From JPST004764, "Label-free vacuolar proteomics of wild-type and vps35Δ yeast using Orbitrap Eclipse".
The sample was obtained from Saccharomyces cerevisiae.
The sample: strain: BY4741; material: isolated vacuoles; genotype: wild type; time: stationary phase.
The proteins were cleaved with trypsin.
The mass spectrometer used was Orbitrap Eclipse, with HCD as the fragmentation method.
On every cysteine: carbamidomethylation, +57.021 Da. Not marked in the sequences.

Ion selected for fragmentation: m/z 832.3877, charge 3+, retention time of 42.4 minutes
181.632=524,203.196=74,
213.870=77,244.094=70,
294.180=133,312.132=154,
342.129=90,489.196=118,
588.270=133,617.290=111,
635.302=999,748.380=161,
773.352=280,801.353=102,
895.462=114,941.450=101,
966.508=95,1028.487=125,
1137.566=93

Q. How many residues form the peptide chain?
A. Length: 23 residues.

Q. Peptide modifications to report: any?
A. No modification to report.

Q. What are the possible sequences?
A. SSHLYGQPASSQDGNAFIPEDFK
Probability correct: 99%
Other candidates: n/a

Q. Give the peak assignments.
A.
y5: 635.302
b7: 773.352
y6: 748.380
b3: 312.132
y2: 294.180
b5: 588.270
b10: 1028.487
int. PEDF: 489.196
y7: 895.462
y5-18: 617.290
b9: 941.450
y8: 966.508
y10: 1137.566
int. PED: 342.129
int. QD: 244.094

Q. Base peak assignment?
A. At m/z 635.302 the ion is y5, which denotes the last 5 residues (PEDFK), charge 1+.

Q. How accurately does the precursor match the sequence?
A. We calculate m/z 832.3873, so the error is +0.5 ppm.

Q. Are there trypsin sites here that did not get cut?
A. Zero.

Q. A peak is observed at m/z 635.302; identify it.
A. It is y5 at m/z 635.302: the last 5 residues (PEDFK), charge 1+.